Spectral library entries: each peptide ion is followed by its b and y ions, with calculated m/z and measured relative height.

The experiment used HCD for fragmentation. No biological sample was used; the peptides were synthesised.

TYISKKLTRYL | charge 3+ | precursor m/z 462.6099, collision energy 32
132.102		29 = y1
461.298		25 = y7++
504.814		62 = y8++
552.314		32 = y4
561.356		100 = y9++
642.887		45 = y10++
665.398		50 = y5
793.493		42 = y6
921.588		11 = y7
1008.620		12 = y8

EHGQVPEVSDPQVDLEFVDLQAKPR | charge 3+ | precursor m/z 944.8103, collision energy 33
175.119		7 = y1
267.109		53 = b2
272.172		41 = y2
300.185		1 = y5++
324.130		19 = b3
324.659		1 = b6++
356.727		5 = y6++
389.180		2 = b7++
400.267		16 = y3
414.240		2 = y7++
438.714		3 = b8++
452.189		52 = b4
463.775		3 = y8++
471.304		25 = y4
482.230		2 = b9++
537.309		6 = y9++
539.744		2 = b10++
551.257		100 = b5
588.270		3 = b11++
599.362		23 = y5
601.830		3 = y10++
648.310		3 = b6
652.299		5 = b12++
658.372		4 = y11++
701.833		3 = b13++
712.446		60 = y6
715.886		2 = y12++
759.347		9 = b14++
765.420		3 = y13++
777.353		14 = b7
815.889		1 = b15++
827.473		51 = y7
876.421		17 = b8
877.975		21 = y15++
880.410		2 = b16++
926.542		38 = y8
935.489		2 = y16++
963.453		7 = b9
979.005		2 = y17++
1028.539		2 = y18++
1073.610		57 = y9
1078.480		34 = b10
1141.587		11 = y20++
1175.533		2 = b11
1202.653		39 = y10
1303.591		5 = b12
1315.737		25 = y11
1402.660		1 = b13
1430.764		42 = y12
1517.687		2 = b14
1529.832		15 = y13
1657.891		3 = y14
1754.944		18 = y15
1869.970		2 = y16
1957.003		1 = y17

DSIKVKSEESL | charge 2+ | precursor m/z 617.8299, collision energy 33
132.102		46 = y1
203.066		42 = b2
219.134		100 = y2
316.150		11 = b3
348.177		9 = y3
379.724		2 = b7++
444.245		27 = b4
460.258		27 = y8++
508.767		27 = b9++
516.800		18 = y9++
543.314		48 = b5
552.283		47 = b10++
560.316		29 = y10++
564.251		6 = y5
671.409		8 = b6
692.346		32 = y6
758.441		5 = b7
791.415		43 = y7
887.483		7 = b8
919.509		45 = y8
1016.526		14 = b9
1032.594		4 = y9
1103.558		4 = b10

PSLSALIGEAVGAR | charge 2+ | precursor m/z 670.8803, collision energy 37
175.119		18 = y1
185.092		57 = b2
298.176		18 = b3
303.178		10 = y3
385.208		15 = b4
402.246		5 = y4
456.245		18 = b5
473.283		30 = y5
569.329		11 = b6
602.326		11 = y6
659.347		100 = y7
772.431		82 = y8
885.515		65 = y9
956.552		42 = y10
1043.584		85 = y11
1156.668		27 = y12
1243.700		32 = y13

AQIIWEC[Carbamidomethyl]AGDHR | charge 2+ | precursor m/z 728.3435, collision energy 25
175.119		4 = y1
200.103		63 = b2
312.178		25 = y2
313.187		73 = b3
426.271		23 = b4
484.226		9 = y4
515.712		5 = y8++
555.263		3 = y5
572.254		22 = y9++
612.350		9 = b5
628.796		36 = y10++
692.825		4 = y11++
715.294		22 = y6
741.393		4 = b6
844.337		41 = y7
1030.416		100 = y8
1143.500		49 = y9
1144.509		11 = b10
1256.584		26 = y10

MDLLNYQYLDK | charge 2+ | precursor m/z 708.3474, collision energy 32
147.113		9 = y1
247.075		100 = b2
262.140		25 = y2
360.159		66 = b3
375.224		20 = y3
473.243		3 = b4
538.287		35 = y4
587.286		2 = b5
666.346		19 = y5
750.349		2 = b6
829.409		36 = y6
878.408		1 = b7
943.452		85 = y7
1041.471		1 = b8
1056.536		43 = y8
1169.620		14 = y9
1284.647		14 = y10

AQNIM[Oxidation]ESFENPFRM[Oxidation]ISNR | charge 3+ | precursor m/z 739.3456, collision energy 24
175.119		3 = y1
200.103		42 = b2
314.146		18 = b3
427.230		14 = b4
518.771		5 = y8++
574.265		4 = b5
575.793		4 = y9++
640.314		4 = y10++
703.308		5 = b6
713.848		7 = y11++
757.364		15 = y12++
821.886		21 = y13++
895.403		69 = y14++
951.945		29 = y15++
1008.967		100 = y16++

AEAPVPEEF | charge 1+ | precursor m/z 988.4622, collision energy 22
272.124		2 = b3
295.129		1 = y2
369.177		3 = b4
468.245		15 = b5
521.224		100 = y4
694.341		7 = b7
717.345		43 = y6
788.383		12 = y7
823.383		12 = b8

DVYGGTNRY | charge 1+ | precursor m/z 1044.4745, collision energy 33
215.103		4 = b2
338.182		6 = y2
435.187		14 = b4
452.225		3 = y3
492.209		5 = b5
593.257		11 = b6
610.294		3 = y5
667.316		7 = y6
830.379		7 = y7
863.401		19 = b8
929.448		100 = y8

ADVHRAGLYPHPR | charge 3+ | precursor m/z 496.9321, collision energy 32
175.119		7 = y1
187.071		8 = b2
205.119		7 = y3++
212.103		1 = b4++
253.645		35 = y4++
272.172		28 = y2
286.140		1 = b3
290.154		3 = b5++
325.672		2 = b6++
335.177		6 = y5++
354.183		15 = b7++
409.231		15 = y3
410.725		22 = b8++
423.199		2 = b4
455.748		1 = y8++
492.257		11 = b9++
506.283		100 = y4
533.799		17 = y9++
540.783		2 = b10++
579.300		2 = b5
602.328		63 = y10++
650.337		1 = b6
651.863		36 = y11++
669.347		12 = y5
707.358		10 = b7
709.376		22 = y12++
782.431		2 = y6
820.442		23 = b8
839.452		3 = y7
910.489		3 = y8
983.506		10 = b9

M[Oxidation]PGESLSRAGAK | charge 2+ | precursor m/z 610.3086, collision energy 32
147.113		19 = y1
218.150		8 = y2
245.095		41 = b2
275.171		9 = y3
302.117		9 = b3
346.208		10 = y4
351.716		1 = y7++
395.233		8 = y8++
431.159		21 = b4
459.754		4 = y9++
488.265		47 = y10++
501.737		4 = b10++
502.310		8 = y5
518.192		6 = b5
536.791		100 = y11++
589.342		39 = y6
631.276		2 = b6
702.426		34 = y7
789.458		85 = y8
874.409		3 = b8
918.500		39 = y9
945.446		3 = b9
975.522		78 = y10
1002.467		3 = b10
1072.575		30 = y11